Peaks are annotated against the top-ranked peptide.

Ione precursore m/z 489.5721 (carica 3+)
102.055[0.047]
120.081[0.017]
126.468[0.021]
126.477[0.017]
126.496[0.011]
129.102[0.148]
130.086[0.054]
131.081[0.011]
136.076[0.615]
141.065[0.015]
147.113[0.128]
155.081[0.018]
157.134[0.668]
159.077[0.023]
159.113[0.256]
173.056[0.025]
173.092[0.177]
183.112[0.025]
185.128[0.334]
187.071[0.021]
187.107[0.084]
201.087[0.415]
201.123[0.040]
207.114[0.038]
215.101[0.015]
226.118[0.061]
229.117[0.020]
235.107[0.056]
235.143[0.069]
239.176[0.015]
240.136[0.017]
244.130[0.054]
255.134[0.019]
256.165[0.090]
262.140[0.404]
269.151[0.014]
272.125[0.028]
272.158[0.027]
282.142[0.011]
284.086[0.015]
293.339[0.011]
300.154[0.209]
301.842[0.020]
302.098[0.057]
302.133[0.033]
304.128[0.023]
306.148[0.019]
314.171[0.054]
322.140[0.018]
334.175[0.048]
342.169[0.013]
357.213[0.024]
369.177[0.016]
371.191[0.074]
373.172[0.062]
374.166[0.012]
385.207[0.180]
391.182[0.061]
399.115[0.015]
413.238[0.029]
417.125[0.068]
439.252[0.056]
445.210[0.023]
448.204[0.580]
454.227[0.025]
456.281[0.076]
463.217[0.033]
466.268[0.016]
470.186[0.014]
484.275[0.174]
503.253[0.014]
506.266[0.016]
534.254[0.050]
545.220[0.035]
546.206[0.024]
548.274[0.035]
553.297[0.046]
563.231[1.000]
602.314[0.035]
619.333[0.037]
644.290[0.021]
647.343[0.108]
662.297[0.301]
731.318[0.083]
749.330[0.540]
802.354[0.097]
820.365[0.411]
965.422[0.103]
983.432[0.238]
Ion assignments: 147.11 (y1 +K), 262.14 (y2 +D), 391.18 (y3 +E), 448.20 (y4 +G), 563.23 (y5 +D), 662.30 (y6 +V), 749.33 (y7 +S), 820.37 (y8 +A), 983.43 (y9 +Y), 185.13 (b2 +AL), 256.17 (b3 +A), 385.21 (b4 +E), 484.28 (b5 +V), 647.34 (b6 +Y), 129.10 (y1-H2O), 130.09 (y1-NH3), 244.13 (y2-H2O), 373.17 (y3-H2O), 545.22 (y5-H2O), 546.21 (y5-NH3), 644.29 (y6-H2O), 731.32 (y7-H2O), 802.35 (y8-H2O), 965.42 (y9-H2O), 466.27 (b5-H2O), 157.13 (a2), 357.21 (a4), 456.28 (a5), 131.08 (int AS-CO), 141.07 (int AS-H2O), 159.08 (int AS), 159.11 (int SV-CO), 173.06 (int DG), 173.09 (int AE-CO), 187.07 (int GE), 187.11 (int SV), 201.09 (int AE), 201.12 (int EV-CO), 207.11 (int YA-CO), 215.10 (int VD), 229.12 (int EV), 235.11 (int YA), 272.13 (int VDG), 282.14 (int AEV-H2O), 284.09 (int DGE-H2O), 300.15 (int AEV), 302.10 (int DGE), 302.13 (int SVD), 304.13 (int YAS-H2O), 314.17 (int LAE), 322.14 (int YAS), 334.18 (int VYA), 413.24 (int LAEV), 417.13 (int DGED), 463.22 (int AEVY), 102.06 (imm E), 136.08 (imm Y)
Leading candidate: ALAEVYASVDGEDK (confidence 99%)
Modifications: none
Molecular formula: C63H99N15O25
Precursor error: +0.6 ppm
Matched intensity: 91%
Bonds covered: 12 of 13
From protein: Catalase-peroxidase (katG, A0A8S8ZXI8)
Species: Sordaria macrospora
Precursor neutral mass: 1465.694 Da

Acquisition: The sample material stems from Sordaria macrospora. Experimental condition: strain: R19027 (wild type); genotype: wild type; genome: PRJNA391581; material: mycelium; time: 7 days; medium: BMM liquid medium; method: trypsin digestion, pH 8. Peptides were generated by digestion with trypsin.